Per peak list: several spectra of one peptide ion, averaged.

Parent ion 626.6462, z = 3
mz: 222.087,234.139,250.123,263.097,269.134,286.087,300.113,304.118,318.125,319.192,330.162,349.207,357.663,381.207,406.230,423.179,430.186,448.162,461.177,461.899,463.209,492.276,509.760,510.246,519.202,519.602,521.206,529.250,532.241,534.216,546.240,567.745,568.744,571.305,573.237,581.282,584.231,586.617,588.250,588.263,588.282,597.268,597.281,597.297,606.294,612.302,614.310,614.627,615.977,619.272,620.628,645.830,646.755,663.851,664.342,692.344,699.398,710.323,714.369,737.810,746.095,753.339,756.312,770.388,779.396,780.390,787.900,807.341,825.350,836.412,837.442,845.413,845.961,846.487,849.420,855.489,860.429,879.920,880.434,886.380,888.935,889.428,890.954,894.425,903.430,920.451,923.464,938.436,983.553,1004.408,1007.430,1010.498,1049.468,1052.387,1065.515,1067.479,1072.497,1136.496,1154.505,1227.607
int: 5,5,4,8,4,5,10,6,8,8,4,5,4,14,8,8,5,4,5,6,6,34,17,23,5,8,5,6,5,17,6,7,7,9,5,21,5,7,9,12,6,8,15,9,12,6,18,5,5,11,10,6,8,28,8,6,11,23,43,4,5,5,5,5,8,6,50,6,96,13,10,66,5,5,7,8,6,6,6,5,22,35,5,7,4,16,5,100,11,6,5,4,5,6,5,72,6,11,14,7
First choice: TSDFTVEDQRPPVSTAK (0.99)
PTMs: none
Formula: C80H128N22O30
Matched intensity: 36%
Peak labels:
b3 304.118
y3 319.192
int TVE 330.162
int PPVS 381.207
y4 406.230
int DFTV 463.209
y9^2 492.276
b5-H2O 534.216
y11^2 614.310
prec-H2O^3 620.628
y12^2 663.851
y12^2 iso1 664.342
y7 699.398
y13^2 714.369
y14-NH3^2 779.396
y14^2 787.900
y15-H2O^2 836.412
y15^2 845.413
y8 855.489
y16-H2O^2 879.920
y16-NH3^2 880.434
y16^2 888.935
y16^2 iso1 889.428
y9 983.553
y11 1227.607

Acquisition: Material from Zea mays was analysed. The fragments were produced by CID.